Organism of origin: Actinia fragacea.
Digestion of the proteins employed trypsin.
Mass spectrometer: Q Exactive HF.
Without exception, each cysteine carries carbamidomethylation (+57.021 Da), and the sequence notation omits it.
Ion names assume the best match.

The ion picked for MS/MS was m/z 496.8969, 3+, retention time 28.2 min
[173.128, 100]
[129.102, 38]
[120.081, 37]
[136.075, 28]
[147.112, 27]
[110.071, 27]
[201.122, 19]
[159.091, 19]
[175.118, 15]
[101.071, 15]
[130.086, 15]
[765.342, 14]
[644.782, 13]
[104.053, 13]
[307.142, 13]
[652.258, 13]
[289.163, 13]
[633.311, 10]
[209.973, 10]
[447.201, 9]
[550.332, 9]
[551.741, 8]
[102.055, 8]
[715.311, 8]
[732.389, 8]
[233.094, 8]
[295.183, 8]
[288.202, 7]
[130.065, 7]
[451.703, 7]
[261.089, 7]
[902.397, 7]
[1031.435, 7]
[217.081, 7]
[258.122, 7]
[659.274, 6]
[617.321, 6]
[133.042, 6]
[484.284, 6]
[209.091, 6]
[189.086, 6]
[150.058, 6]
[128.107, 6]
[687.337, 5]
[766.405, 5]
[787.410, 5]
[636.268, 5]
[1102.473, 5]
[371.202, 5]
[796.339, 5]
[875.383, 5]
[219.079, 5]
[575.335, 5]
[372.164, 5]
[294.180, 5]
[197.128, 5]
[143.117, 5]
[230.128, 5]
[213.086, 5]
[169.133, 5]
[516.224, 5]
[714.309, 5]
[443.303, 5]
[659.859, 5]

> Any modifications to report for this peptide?
No, none.

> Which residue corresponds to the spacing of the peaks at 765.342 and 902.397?
With a residue mass of 137.059, histidine (H) matches the gap of 137.055.

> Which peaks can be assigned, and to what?
147.112  y1 +K
307.142  y2 +C
652.258  y5 +SEE
765.342  y6 +L
902.397  y7 +H
451.703  y7^2
1031.435  y8 +E
516.224  y8^2
1102.473  y9 +A
551.741  y9^2
644.782  y10^2 +W
201.122  b2 +TV
129.102  y1-H2O
130.086  y1-NH3
636.268  y10-NH3^2
173.128  a2
189.086  internal SE-CO
217.081  internal SE
230.128  internal WA-CO
258.122  internal WA
102.055  imm E
110.071  imm H
133.042  imm C(cam)
159.091  imm W

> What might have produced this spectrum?
1. TVWAEHLSEECK (99%)

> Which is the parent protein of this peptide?
60S ribosomal protein L3-like (LOC116289539, A0A6P8HIE7, Actinia tenebrosa), residues 104 to 115.

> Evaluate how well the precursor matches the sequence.
From the calculated m/z, 496.8978, an error of -1.7 ppm follows.

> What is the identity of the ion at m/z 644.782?
That's y10^2 at m/z 644.782, in other words the last 10 residues (WAEHLSEECK), charge 2+.

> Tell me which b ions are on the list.
b2.